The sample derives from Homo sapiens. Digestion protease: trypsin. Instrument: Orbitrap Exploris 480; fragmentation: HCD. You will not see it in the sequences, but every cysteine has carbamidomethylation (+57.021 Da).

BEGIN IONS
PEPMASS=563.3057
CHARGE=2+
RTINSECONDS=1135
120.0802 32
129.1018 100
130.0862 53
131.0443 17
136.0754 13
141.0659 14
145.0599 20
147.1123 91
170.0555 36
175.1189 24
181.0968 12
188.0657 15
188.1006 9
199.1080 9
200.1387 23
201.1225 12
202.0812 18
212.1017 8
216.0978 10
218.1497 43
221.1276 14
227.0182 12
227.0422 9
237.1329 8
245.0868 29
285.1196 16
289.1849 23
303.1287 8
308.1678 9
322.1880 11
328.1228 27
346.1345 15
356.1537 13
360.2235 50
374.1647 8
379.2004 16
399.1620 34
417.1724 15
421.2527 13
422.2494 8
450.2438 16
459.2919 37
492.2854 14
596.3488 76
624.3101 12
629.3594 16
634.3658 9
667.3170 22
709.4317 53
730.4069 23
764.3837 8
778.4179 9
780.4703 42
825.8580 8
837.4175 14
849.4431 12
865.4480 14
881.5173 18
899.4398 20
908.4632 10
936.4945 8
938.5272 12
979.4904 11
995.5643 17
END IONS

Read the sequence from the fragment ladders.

The precursor appears at m/z 563.3057 with charge 2+; its neutral mass is 1124.597 Da.

y ladder, read from the C-terminal end, beginning with water plus a proton (19.018):
y1 147.1123: +128.0945 = K
y2 218.1497: +71.0374 = A
y3 289.1849: +71.0352 = A
y4 360.2235: +71.0386 = A
y5 459.2919: +99.0684 = V
y6 596.3488: +137.0569 = H
y7 709.4317: +113.0829 = L/I
y8 780.4703: +71.0386 = A
y9 881.5173: +101.0470 = T
y10 938.5272: +57.0099 = G
y11 995.5643: +57.0371 = G
Last y ion to MH+: 130.04 = S with the terminal +43.01

b series, N-terminal end first, starting from the mass of a proton (1.007):
b1 131.0443: +130.0370 = S with the terminal +43.01
b2 188.0657: +57.0214 = G
b3 245.0868: +57.0211 = G
b4 346.1345: +101.0477 = T
b5 417.1724: +71.0379 = A
b7 667.3170: +250.1446 = a gap consistent with H + L/I
b9 837.4175: +170.1005 = a gap consistent with A + V, or G + L/I
b10 908.4632: +71.0457 = A
b11 979.4904: +71.0272 = A
The whole peptide (MH+ - H2O) lies 128.10 above the last b ion, matching K

The match is the peptide (+43.01)-SGGTALHVAAAK. Its calculated mass is 1124.594 Da. Telling L from I takes more than these masses.

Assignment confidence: probable
Annotated peaks:
y1-H2O	129.1018
y1-NH3	130.0862
b1	131.0443
y1	147.1123
b2-H2O	170.0555
b2	188.0657
y2-H2O	200.1387
y2-NH3	201.1225
internal GGT	216.0978
y2	218.1497
internal HV	237.1329
b3	245.0868
y3	289.1849
internal HVA	308.1678
internal ALH	322.1880
b4-H2O	328.1228
b4	346.1345
y4	360.2235
b5-H2O	399.1620
b5	417.1724
internal ALHV	421.2527
y5	459.2919
y6	596.3488
b7	667.3170
y7	709.4317
y8	780.4703
b9	837.4175
y9	881.5173
b10	908.4632
y10	938.5272
b11	979.4904
y11	995.5643